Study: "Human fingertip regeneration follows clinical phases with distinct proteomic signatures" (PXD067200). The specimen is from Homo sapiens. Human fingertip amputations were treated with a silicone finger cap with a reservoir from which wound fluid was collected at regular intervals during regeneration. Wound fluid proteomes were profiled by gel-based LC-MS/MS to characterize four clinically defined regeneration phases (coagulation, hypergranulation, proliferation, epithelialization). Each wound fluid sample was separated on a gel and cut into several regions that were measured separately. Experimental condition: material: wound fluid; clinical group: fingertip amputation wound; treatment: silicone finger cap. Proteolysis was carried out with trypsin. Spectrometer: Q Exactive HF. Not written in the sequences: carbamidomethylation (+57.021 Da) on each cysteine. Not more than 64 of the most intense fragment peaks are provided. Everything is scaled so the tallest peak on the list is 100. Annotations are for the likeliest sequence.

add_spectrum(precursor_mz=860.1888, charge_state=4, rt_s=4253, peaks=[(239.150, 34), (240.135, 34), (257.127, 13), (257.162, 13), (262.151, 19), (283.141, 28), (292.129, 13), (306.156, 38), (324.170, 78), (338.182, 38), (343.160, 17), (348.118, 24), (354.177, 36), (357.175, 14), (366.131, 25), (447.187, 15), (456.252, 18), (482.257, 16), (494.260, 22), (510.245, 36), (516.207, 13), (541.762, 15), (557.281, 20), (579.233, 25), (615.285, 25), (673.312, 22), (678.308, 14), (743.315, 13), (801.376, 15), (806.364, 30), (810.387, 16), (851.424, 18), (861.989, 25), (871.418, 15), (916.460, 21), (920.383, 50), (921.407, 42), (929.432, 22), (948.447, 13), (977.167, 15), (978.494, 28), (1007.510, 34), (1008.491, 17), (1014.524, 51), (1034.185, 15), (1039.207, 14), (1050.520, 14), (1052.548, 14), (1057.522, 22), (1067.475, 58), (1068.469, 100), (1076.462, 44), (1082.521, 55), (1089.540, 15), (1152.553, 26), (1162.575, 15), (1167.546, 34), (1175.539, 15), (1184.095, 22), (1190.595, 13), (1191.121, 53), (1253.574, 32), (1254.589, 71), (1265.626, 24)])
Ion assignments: none made
Matches: unidentified
Observed mass: 3436.726 Da